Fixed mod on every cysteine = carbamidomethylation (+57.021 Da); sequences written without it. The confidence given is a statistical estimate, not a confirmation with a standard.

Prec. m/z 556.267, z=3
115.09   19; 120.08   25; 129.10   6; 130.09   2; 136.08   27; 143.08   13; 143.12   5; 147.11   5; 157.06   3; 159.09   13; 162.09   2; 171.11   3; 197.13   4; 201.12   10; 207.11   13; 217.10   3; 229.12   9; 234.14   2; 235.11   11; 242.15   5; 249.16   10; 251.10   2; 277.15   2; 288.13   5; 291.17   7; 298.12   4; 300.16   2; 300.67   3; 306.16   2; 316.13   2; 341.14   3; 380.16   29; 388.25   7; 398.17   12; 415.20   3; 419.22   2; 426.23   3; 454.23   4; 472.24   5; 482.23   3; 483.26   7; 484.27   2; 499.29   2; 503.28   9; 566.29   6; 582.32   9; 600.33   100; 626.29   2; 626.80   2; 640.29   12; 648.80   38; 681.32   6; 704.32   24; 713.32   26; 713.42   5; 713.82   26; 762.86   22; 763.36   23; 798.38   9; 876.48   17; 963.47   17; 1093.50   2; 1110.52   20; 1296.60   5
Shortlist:
1. AAVEWFD[Dehydrated]GKDFQGSK, 0.85
Modified residues: dehydration on D7; Molecular formula: C77H107N19O23; Monoisotopic mass: 1665.7787 Da; Intensity explained: 48%; Backbone bonds with an ion: 12 of 14; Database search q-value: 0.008; Protein: RNA-binding protein EWS (EWSR1, Q01844); Protein positions: 425-439; Organism: Homo sapiens; Measured neutral mass: 1665.779 Da; Residues whose order the peaks leave open: D7-K9
Fragment matches:
115.09   19 = a(2); 120.08   25 = immonium F; 129.10   6 = y(1)-H2O; 130.09   2 = y(1)-NH3; 136.08   27 = unknown; 143.08   13 = b(2); 143.12   5 = unknown; 147.11   5 = y(1); 157.06   3 = unknown; 159.09   13 = immonium W; 162.09   2 = unknown; 171.11   3 = unknown; 197.13   4 = unknown; 201.12   10 = unknown; 207.11   13 = unknown; 217.10   3 = unknown; 229.12   9 = unknown; 234.14   2 = y(2); 235.11   11 = unknown; 242.15   5 = b(3); 249.16   10 = unknown; 251.10   2 = unknown; 277.15   2 = unknown; 288.13   5 = unknown; 291.17   7 = y(3); 298.12   4 = unknown; 300.16   2 = int AVE; 300.67   3 = unknown; 306.16   2 = unknown; 316.13   2 = unknown; 341.14   3 = unknown; 380.16   29 = unknown; 388.25   7 = unknown; 398.17   12 = unknown; 415.20   3 = int VEW; 419.22   2 = y(4); 426.23   3 = unknown; 454.23   4 = unknown; 472.24   5 = unknown; 482.23   3 = y(9)(2+); 483.26   7 = unknown; 484.27   2 = unknown; 499.29   2 = unknown; 503.28   9 = unknown; 566.29   6 = y(5); 582.32   9 = unknown; 600.33   100 = unknown; 626.29   2 = unknown; 626.80   2 = unknown; 640.29   12 = y(11)-NH3(2+); 648.80   38 = y(11)(2+); 681.32   6 = y(6); 704.32   24 = y(12)-H2O(2+); 713.32   26 = y(12)(2+); 713.42   5 = unknown; 713.82   26 = y(12)(2+) isotope; 762.86   22 = y(13)(2+); 763.36   23 = y(13)(2+) isotope; 798.38   9 = y(14)(2+); 876.48   17 = unknown; 963.47   17 = unknown; 1093.50   2 = y(10)-NH3; 1110.52   20 = y(10); 1296.60   5 = y(11)

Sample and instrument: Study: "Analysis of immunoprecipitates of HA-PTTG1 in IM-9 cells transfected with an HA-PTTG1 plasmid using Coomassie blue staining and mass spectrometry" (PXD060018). The sample under study is from Homo sapiens. Sample details: strain: IM-9; material: cells; genotype: overexpression of HA-PTTG1; treatment: anti-HA immunoprecipitation (bait HA-PTTG1); extract: anti-HA agarose immunoprecipitate, SDS-PAGE gel bands. The protein sample was treated with trypsin for digestion. MS/MS on LTQ Orbitrap, fragmentation by HCD.